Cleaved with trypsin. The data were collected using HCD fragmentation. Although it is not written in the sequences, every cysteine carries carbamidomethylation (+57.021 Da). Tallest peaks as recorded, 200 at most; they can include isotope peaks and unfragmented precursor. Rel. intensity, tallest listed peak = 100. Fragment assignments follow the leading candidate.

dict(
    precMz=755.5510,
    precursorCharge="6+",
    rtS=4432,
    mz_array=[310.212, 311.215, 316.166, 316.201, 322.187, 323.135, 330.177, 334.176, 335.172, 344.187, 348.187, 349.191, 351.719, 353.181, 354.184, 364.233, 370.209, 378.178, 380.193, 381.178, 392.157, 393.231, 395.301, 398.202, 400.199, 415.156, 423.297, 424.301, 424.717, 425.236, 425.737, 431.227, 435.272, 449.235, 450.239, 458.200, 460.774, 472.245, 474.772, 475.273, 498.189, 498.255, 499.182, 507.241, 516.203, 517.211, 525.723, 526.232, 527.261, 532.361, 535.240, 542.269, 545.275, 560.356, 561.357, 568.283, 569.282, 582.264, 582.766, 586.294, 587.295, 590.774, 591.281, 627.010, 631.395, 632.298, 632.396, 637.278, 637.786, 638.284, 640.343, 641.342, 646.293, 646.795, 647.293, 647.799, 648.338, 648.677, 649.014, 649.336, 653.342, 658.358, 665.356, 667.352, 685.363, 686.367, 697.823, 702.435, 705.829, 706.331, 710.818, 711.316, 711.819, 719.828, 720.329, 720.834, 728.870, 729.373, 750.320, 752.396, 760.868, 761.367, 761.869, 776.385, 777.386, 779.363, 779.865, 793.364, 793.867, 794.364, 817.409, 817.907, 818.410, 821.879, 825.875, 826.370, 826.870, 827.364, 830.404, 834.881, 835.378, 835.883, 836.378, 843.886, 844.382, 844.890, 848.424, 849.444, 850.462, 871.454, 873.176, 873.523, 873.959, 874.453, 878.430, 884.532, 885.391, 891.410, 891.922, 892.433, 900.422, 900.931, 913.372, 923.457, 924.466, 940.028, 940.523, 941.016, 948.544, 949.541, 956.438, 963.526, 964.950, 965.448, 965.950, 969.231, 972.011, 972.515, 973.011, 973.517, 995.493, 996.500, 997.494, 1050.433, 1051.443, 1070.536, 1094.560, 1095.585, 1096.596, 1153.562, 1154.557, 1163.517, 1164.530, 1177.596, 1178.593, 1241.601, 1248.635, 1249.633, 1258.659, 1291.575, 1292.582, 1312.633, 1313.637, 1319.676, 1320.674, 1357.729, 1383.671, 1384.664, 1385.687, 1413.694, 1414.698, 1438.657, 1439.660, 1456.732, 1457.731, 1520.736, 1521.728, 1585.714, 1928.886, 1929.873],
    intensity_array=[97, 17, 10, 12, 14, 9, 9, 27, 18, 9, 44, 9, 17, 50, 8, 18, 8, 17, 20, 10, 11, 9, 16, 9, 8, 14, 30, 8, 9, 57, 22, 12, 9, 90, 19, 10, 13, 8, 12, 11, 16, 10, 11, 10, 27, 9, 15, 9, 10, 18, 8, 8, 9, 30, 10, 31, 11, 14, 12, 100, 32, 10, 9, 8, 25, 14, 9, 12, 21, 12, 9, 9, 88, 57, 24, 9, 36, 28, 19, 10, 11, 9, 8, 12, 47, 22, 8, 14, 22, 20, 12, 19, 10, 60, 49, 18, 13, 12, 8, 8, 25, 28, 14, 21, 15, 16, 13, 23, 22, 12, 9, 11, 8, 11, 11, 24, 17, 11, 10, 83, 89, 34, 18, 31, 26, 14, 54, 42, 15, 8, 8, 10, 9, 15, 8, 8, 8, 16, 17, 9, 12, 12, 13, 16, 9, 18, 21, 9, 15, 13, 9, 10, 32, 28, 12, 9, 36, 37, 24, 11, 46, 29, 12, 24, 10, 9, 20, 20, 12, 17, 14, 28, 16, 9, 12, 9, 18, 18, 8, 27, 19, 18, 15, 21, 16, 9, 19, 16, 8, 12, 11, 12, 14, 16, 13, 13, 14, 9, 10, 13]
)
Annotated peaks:
| m/z | ion |
|---|---|
| 348.187 | y4 |
| 449.235 | y5 |
| 586.294 | y6 |
| 685.363 | y7 |
| 848.424 | y8 |
| 424.717 | y8²⁺ |
| 995.493 | y9 |
| 498.255 | y9²⁺ |
| 1094.560 | y10 |
| 1241.601 | y11 |
| 1312.633 | y12 |
| 1383.671 | y13 |
| 1520.736 | y14 |
| 760.868 | y14²⁺ |
| 817.409 | y15²⁺ |
| 545.275 | y15³⁺ |
| 873.959 | y16²⁺ |
| 972.011 | y18²⁺ |
| 648.338 | y18³⁺ |
| 415.156 | b4 |
| 516.203 | b5 |
| 750.320 | b7 |
| 913.372 | b8 |
| 1050.433 | b9 |
| 525.723 | b9²⁺ |
| 1163.517 | b10 |
| 582.264 | b10²⁺ |
| 1291.575 | b11 |
| 646.293 | b11²⁺ |
| 1438.657 | b12 |
| 719.828 | b12²⁺ |
| 1585.714 | b13 |
| 793.364 | b13²⁺ |
| 843.886 | b14²⁺ |
| 900.422 | b15²⁺ |
| 1928.886 | b16 |
| 964.950 | b16²⁺ |
| 1178.593 | b31³⁺ |
| 330.177 | y4-H2O |
| 431.227 | y5-H2O |
| 568.283 | y6-H2O |
| 667.352 | y7-H2O |
| 334.176 | y7-H2O²⁺ |
| 1177.596 | y11-CH4SO |
| 1248.635 | y12-CH4SO |
| 1319.676 | y13-CH4SO |
| 1456.732 | y14-CH4SO |
| 728.870 | y14-CH4SO²⁺ |
| 498.189 | b5-H2O |
| 499.182 | b5-NH3 |
| 637.786 | b11-NH3²⁺ |
| 710.818 | b12-H2O²⁺ |
| 711.316 | b12-NH3²⁺ |
| 834.881 | b14-H2O²⁺ |
| 956.438 | b16-NH3²⁺ |
| 310.212 | internal LPV |
| 322.187 | internal LHA |
| 364.233 | internal LLH |
| 398.202 | internal PNSV |
| 400.199 | internal YVH |
| 423.297 | internal LPVL |
| 435.272 | internal LLHA |
| 535.240 | internal PHYH |
| 542.269 | internal YHLQ |
| 560.356 | internal PVLLH |
| 631.395 | internal PVLLHA |
| 658.358 | internal PNSVFL |
| 776.385 | internal PHYHLQ |
| 311.215 | internal LPV isotope |
| 349.191 | y4 isotope |
| 424.301 | internal LPVL isotope |
| 450.239 | y5 isotope |
| 517.211 | b5 isotope |
| 561.357 | internal PVLLH isotope |
| 569.282 | y6-H2O isotope |
| 582.766 | b10²⁺ isotope |
| 587.295 | y6 isotope |
| 632.396 | internal PVLLHA isotope |
| 638.284 | b11-NH3²⁺ isotope |
| 646.795 | b11²⁺ isotope |
| 647.293 | b11²⁺ 2nd isotope |
| 647.799 | b11²⁺ 3rd isotope |
| 648.677 | y18³⁺ isotope |
| 649.014 | y18³⁺ 2nd isotope |
| 686.367 | y7 isotope |
| 711.819 | b12-NH3²⁺ isotope |
| 720.329 | b12²⁺ isotope |
| 720.834 | b12²⁺ 2nd isotope |
| 729.373 | y14-CH4SO²⁺ isotope |
| 761.367 | y14²⁺ isotope |
| 761.869 | y14²⁺ 2nd isotope |
| 777.386 | internal PHYHLQ isotope |
| 793.867 | b13²⁺ isotope |
| 794.364 | b13²⁺ 2nd isotope |
| 817.907 | y15²⁺ isotope |
| 818.410 | y15²⁺ 2nd isotope |
| 835.378 | b14-H2O²⁺ isotope |
| 835.883 | b14-H2O²⁺ 2nd isotope |
| 836.378 | b14-H2O²⁺ 3rd isotope |
| 844.382 | b14²⁺ isotope |
| 844.890 | b14²⁺ 2nd isotope |
| 874.453 | y16²⁺ isotope |
| 900.931 | b15²⁺ isotope |
| 965.448 | b16²⁺ isotope |
| 965.950 | b16²⁺ 2nd isotope |
| 972.515 | y18²⁺ isotope |
| 973.011 | y18²⁺ 2nd isotope |
| 973.517 | y18²⁺ 3rd isotope |
| 996.500 | y9 isotope |
| 997.494 | y9 2nd isotope |
| 1051.443 | b9 isotope |
| 1164.530 | b10 isotope |
| 1249.633 | y12-CH4SO isotope |
| 1292.582 | b11 isotope |
| 1313.637 | y12 isotope |
| 1320.674 | y13-CH4SO isotope |
| 1384.664 | y13 isotope |
| 1439.660 | b12 isotope |
| 1457.731 | y14-CH4SO isotope |
| 1521.728 | y14 isotope |
| 1929.873 | b16 isotope |
Proposed peptides:
- DGQNTPHYHLQFFTLEPNSVFLPVLLHAAM(ox)VFYVHTGSGK (almost certain)
Share of listed intensity explained: 72%
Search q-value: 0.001